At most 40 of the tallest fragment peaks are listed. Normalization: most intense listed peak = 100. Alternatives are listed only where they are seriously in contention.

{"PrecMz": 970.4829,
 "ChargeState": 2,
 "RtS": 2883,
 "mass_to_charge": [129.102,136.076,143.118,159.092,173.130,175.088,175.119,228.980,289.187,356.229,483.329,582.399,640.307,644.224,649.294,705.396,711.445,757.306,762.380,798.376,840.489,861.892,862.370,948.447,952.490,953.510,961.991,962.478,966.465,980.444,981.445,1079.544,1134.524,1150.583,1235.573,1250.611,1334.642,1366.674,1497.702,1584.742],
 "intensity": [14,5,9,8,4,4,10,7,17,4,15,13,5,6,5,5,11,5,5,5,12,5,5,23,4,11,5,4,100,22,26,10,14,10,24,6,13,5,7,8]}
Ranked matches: unknown

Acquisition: Sample details: organism: Metallosphaera javensis; material: whole cells; treatment: none (host monoculture). The digesting enzyme was trypsin. Note that the data were acquired on Orbitrap Exploris 480 with HCD fragmentation.